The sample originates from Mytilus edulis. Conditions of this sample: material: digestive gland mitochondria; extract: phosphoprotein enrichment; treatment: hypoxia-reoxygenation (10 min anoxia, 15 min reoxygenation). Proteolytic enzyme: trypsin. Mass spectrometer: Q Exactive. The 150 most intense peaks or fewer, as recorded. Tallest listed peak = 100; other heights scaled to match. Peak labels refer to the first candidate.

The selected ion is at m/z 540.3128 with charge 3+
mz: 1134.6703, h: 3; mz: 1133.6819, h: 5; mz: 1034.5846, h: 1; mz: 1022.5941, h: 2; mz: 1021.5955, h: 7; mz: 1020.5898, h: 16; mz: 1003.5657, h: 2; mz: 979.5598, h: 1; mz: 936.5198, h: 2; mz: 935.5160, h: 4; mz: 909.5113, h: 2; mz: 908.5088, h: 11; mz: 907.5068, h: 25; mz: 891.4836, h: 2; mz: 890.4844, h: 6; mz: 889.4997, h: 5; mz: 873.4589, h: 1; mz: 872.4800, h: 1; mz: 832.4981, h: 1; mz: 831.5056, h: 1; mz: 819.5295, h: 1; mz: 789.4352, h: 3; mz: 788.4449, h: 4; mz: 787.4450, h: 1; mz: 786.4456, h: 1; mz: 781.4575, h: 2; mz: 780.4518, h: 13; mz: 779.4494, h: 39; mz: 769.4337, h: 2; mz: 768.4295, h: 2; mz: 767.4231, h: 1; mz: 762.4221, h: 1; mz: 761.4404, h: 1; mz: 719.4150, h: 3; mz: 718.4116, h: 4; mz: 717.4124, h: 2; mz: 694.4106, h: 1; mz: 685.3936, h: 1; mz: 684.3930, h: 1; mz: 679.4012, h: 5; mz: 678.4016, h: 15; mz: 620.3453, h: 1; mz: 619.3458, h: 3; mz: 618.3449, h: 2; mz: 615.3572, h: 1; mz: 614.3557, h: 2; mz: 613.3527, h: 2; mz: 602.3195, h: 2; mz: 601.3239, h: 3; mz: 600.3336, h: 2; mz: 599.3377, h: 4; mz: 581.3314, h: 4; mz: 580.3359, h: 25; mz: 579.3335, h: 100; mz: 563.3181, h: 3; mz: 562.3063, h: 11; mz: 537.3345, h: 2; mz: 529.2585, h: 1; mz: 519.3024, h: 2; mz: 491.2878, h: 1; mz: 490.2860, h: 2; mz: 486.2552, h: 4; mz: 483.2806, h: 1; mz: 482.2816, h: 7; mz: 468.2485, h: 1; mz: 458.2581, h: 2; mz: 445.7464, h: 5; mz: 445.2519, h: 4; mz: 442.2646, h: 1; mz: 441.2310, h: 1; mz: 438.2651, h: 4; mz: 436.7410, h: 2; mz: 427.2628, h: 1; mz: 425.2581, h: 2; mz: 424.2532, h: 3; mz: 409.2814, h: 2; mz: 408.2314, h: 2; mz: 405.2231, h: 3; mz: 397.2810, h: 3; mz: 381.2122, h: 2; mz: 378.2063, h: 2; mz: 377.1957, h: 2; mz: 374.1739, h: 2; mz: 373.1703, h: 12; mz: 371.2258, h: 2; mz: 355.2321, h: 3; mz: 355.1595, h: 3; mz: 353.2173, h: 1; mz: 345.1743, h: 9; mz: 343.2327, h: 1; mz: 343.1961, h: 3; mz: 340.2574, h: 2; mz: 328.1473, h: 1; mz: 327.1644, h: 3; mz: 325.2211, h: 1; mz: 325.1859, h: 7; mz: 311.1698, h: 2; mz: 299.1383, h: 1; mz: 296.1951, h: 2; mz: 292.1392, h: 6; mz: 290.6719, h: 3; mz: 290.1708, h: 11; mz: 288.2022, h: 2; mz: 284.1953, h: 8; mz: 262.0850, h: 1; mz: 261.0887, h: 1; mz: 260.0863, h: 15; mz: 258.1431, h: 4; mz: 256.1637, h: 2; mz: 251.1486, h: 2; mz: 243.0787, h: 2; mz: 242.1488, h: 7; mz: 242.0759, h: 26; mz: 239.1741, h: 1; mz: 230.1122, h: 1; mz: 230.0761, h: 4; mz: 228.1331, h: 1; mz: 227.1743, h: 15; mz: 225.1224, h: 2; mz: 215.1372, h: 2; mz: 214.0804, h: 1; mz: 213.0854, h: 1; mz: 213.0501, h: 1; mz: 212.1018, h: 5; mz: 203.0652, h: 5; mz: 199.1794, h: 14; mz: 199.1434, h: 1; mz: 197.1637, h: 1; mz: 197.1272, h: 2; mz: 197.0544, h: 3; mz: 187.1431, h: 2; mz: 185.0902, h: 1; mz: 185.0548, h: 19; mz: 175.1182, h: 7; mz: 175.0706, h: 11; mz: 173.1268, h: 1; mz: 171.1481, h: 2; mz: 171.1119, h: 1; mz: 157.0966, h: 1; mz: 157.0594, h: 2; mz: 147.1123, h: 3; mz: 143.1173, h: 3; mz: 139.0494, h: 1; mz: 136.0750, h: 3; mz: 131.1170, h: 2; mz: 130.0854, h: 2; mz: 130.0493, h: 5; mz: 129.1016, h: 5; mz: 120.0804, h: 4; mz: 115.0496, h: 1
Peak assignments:
ion	m/z
y1	175.1182
y2	288.2022
y4	482.2816
y5	579.3335
y5 2+	290.1708
y6	678.4016
y7	779.4494
y8	907.5068
y9	1020.5898
y10	1133.6819
b2	203.0652
b3	260.0863
b4	373.1703
b5	486.2552
b6	599.3377
y3-NH3	408.2314
y5-NH3	562.3063
y7-H2O	761.4404
y7-NH3	762.4221
y8-H2O	889.4997
y8-NH3	890.4844
y8-H2O 2+	445.2519
y8-NH3 2+	445.7464
y9-NH3	1003.5657
b2-H2O	185.0548
b3-H2O	242.0759
b4-H2O	355.1595
b5-H2O	468.2485
b6-H2O	581.3314
b7-H2O	694.4106
a2	175.0706
a4	345.1743
a5	458.2581
internal GL-CO	143.1173
internal GL	171.1119
internal VP	197.1272
internal LI-CO	199.1794
internal QT-H2O	212.1018
internal LI	227.1743
internal QT	230.1122
internal LQ	242.1488
internal HI	251.1486
internal SGL	258.1431
internal GLI	284.1953
internal PGH	292.1392
internal LQT-H2O	325.1859
internal LIL	340.2574
internal LQT	343.1961
internal LLQ	355.2321
internal SGLI	371.2258
internal GLIL	397.2810
internal PGHI	405.2231
internal LQTV	442.2646
b3-H2O isotope	243.0787
b3 isotope	261.0887
y5 2+ isotope	290.6719
b4 isotope	374.1739
y4 isotope	483.2806
y5 isotope	580.3359
y6 isotope	679.4012
y7 isotope	780.4518
y7 2nd isotope	781.4575
y8-NH3 isotope	891.4836
y8 isotope	908.5088
y8 2nd isotope	909.5113
y9 isotope	1021.5955
y9 2nd isotope	1022.5941
Match: DSGLILLQTVPGHIR
Probability: 99%
Mods: none
Elemental formula: C72H123N21O21
Monoisotopic mass: 1617.9202 Da
Mass error: -2.3 ppm
Matched intensity: 78%